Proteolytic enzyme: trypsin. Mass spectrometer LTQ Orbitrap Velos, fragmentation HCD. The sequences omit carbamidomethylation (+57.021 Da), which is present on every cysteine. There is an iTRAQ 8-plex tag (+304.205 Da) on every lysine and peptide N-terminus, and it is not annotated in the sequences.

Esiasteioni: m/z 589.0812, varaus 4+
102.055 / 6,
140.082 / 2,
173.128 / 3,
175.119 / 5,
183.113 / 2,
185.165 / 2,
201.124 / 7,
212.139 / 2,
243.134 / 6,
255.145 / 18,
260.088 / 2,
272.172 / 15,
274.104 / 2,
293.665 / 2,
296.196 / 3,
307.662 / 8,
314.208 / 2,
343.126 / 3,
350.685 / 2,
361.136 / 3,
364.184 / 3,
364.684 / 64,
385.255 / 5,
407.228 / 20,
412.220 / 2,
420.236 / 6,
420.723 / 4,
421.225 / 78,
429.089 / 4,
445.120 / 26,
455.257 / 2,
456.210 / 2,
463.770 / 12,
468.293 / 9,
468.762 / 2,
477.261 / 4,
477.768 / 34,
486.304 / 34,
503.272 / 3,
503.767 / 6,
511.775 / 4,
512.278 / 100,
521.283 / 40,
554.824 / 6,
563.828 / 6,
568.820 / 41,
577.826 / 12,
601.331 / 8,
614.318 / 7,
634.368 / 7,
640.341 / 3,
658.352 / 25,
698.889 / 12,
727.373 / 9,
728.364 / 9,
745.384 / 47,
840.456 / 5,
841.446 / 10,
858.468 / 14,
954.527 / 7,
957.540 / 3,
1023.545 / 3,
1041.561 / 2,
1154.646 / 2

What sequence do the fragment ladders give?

Precursor: m/z 589.0812; charge: 4+; neutral mass: 2352.296 Da.

Here is the y series, read from the C-terminus and starting from water plus a proton (19.018):
y1 175.119: +156.101 = R
y2 272.172: +97.053 = P
y3 385.255: +113.083 = L/I
y4 486.304: +101.049 = T
y5 601.331: +115.027 = D
y6 658.352: +57.021 = G
y7 745.384: +87.032 = S
y8 858.468: +113.084 = L/I
y9 957.540: +99.072 = V
Remaining mass between the last y ion and MH+: 1395.76 = a gap that this step does not resolve

Reading from the N-terminal end, the b series starts at a proton (1.007):
b1 420.236: +419.229 = D with the terminal +304.21
b2 477.261: +57.025 = G
b3 614.318: +137.057 = H
b4 728.364: +114.046 = N
b5 841.446: +113.082 = L/I
b6 954.527: +113.081 = L/I
b7 1041.561: +87.034 = S
b8 1154.646: +113.085 = L/I

Between the cleavages of b 1154.646 and y 957.540, by the precursor mass: 242.12 = a gap that could be E + L/I

These singly charged ions give only part of the sequence: DGHNLLSL<gap 242.12>VLSGDTLPR. Mass does not tell L from I, so L stands for either.

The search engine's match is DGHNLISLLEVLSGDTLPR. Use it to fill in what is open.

LE weighs 242.127, for the gap of 242.12.
Whole peptide: calculated 2352.296 Da, measured 2352.296.

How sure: 99%
Peak assignments: 175.119 -> y(1) | 272.172 -> y(2) | 385.255 -> y(3) | 486.304 -> y(4) | 601.331 -> y(5) | 658.352 -> y(6) | 745.384 -> y(7) | 858.468 -> y(8) | 957.540 -> y(9) | 420.236 -> b(1) | 477.261 -> b(2) | 614.318 -> b(3) | 307.662 -> b(3)++ | 728.364 -> b(4) | 364.684 -> b(4)++ | 841.446 -> b(5) | 421.225 -> b(5)++ | 954.527 -> b(6) | 477.768 -> b(6)++ | 1041.561 -> b(7) | 521.283 -> b(7)++ | 1154.646 -> b(8) | 577.826 -> b(8)++ | 634.368 -> b(9)++ | 698.889 -> b(10)++ | 255.145 -> y(2)-NH3 | 468.293 -> y(4)-H2O | 640.341 -> y(6)-H2O | 727.373 -> y(7)-H2O | 840.456 -> y(8)-H2O | 412.220 -> b(5)-H2O++ | 468.762 -> b(6)-H2O++ | 1023.545 -> b(7)-H2O | 512.278 -> b(7)-H2O++ | 568.820 -> b(8)-H2O++ | 173.128 -> IS-CO internal | 183.113 -> IS-H2O internal | 201.124 -> IS internal | 243.134 -> LE internal | 260.088 -> SGD internal | 274.104 -> GDT internal | 296.196 -> LIS-H2O internal | 314.208 -> LIS internal | 361.136 -> SGDT internal | 102.055 -> imm. E